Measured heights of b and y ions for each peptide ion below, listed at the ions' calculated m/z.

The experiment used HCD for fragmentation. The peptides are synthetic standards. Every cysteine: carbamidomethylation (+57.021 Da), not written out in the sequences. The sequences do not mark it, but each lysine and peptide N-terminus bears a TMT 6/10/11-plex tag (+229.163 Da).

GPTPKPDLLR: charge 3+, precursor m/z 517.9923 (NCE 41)
(1067.677, 80) (y7+)
(689.429, 100) (b9++)
(633.393, 170) (y9++)
(632.887, 120) (b8++)
(613.367, 180) (y5+)
(584.866, 30) (y8++)
(576.345, 999) (b7++)
(534.342, 190) (y7++)
(516.314, 30) (y4+)
(485.292, 230) (b3+)
(470.305, 430) (b5++)
(401.287, 719) (y3+)
(288.203, 70) (y2+)
(287.192, 260) (b1+)
(175.119, 799) (y1+)

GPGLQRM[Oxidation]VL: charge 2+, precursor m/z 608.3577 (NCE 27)
(929.524, 160) (y8+)
(838.510, 50) (b6+)
(682.409, 180) (b5+)
(662.365, 40) (y5+)
(554.350, 290) (b4+)
(542.810, 999) (b8++)
(493.276, 470) (b7++)
(465.266, 110) (y8++)
(441.266, 90) (b3+)
(419.758, 639) (b6++)
(384.244, 40) (b2+)
(378.206, 100) (y3+)
(287.192, 669) (b1+)
(231.170, 170) (y2+)
(132.102, 20) (y1+)

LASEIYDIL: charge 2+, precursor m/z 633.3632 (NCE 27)
(1134.624, 30) (b8+)
(1021.540, 999) (b7+)
(906.513, 100) (b6+)
(743.450, 599) (b5+)
(630.366, 350) (b4+)
(523.276, 10) (y4+)
(501.323, 20) (b3+)
(414.291, 20) (b2+)
(343.254, 10) (b1+)
(245.186, 130) (y2+)
(132.102, 20) (y1+)

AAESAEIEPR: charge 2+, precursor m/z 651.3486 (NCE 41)
(1030.525, 60) (b8+)
(1001.490, 40) (y9+)
(930.453, 20) (y8+)
(901.483, 70) (b7+)
(801.410, 60) (y7+)
(788.399, 360) (b6+)
(714.378, 20) (y6+)
(659.356, 150) (b5+)
(643.341, 10) (y5+)
(588.319, 130) (b4+)
(514.298, 100) (y4+)
(501.287, 130) (b3+)
(401.214, 20) (y3+)
(372.244, 100) (b2+)
(301.207, 160) (b1+)
(272.172, 999) (y2+)
(175.119, 270) (y1+)

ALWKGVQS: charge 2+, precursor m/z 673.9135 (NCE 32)
(1113.719, 26) (b6+)
(1046.620, 158) (y7+)
(957.629, 53) (b4+)
(933.536, 158) (y6+)
(747.456, 131) (y5+)
(621.392, 999) (b7++)
(600.371, 131) (b3+)
(557.363, 683) (b6++)
(507.829, 158) (b5++)
(479.318, 342) (b4++)
(414.291, 289) (b2+)
(301.207, 289) (b1+)
(234.108, 53) (y2+)